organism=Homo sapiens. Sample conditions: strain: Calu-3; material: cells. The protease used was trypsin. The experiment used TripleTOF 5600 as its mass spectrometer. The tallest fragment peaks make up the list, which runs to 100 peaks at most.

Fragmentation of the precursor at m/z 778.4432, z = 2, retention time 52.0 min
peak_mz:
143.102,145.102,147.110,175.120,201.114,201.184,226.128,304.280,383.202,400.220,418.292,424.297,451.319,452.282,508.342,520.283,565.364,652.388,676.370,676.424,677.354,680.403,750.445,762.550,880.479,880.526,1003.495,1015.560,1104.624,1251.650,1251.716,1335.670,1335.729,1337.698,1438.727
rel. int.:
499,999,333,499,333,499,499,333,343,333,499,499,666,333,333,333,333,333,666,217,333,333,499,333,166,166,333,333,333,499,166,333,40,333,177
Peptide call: [+304.2054]-FLSLDYIPQR
Probability: 98%
Mods: an iTRAQ 8-plex tag on the N-terminus; Calculated mass: 1554.8713 Da; Intensity explained: 23%; Backbone bonds with an ion: 5 of 9; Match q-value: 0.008; Protein match: Caspase-8 (CASP8, Q14790); Position in protein: 24-33
What each peak is: 175.120 -> y1, 383.202 -> y3-NH3, 452.282 -> b1, 565.364 -> b2, 652.388 -> b3, 676.370 -> y5, 880.526 -> b5, 1104.624 -> y9